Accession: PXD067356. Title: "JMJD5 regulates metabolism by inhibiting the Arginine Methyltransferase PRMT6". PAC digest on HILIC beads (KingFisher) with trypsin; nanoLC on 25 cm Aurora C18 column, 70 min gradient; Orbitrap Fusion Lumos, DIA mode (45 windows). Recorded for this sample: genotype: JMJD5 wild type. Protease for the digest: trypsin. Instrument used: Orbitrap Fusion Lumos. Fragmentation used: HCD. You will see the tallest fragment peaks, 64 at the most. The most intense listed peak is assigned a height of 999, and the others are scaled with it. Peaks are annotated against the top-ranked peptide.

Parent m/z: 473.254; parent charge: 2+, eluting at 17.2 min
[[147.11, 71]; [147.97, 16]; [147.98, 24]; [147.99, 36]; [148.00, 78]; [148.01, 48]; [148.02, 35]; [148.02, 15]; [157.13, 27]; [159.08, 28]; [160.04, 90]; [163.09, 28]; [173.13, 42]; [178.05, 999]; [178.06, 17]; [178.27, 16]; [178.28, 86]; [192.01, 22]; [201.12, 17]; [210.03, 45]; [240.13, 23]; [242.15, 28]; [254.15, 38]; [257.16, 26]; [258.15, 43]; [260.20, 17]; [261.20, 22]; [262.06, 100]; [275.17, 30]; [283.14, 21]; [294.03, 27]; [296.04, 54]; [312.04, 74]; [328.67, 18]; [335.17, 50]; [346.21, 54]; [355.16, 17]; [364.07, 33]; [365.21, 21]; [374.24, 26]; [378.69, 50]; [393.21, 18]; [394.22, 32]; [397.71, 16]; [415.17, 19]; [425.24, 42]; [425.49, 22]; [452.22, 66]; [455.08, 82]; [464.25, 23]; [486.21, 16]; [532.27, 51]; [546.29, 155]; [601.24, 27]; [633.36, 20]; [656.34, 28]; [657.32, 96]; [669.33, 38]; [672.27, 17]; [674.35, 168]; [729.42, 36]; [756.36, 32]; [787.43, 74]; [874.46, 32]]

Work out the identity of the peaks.
y1 +K at 147.11, y2 +Q at 275.17, y3 +V at 374.24, y5 +GD at 546.29, y6 +Q at 674.35, y7 +L at 787.43, y7 2+ at 394.22, y8 +S at 874.46, b2 +AS at 159.08, y2-H2O at 257.16, y2-NH3 at 258.15, y6-H2O at 656.34, y6-NH3 at 657.32, y6-H2O 2+ at 328.67, b3-H2O at 254.15, precursor-H2O 2+ at 464.25

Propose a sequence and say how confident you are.
ASLQGDVQK
Conf.: 99%

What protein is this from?
Kinetochore protein NDC80 homolog (NDC80, O14777, Homo sapiens), residues 301 to 309.

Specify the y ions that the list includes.
y1, y2, y3, y5, y6, y7 and y8.

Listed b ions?
b2.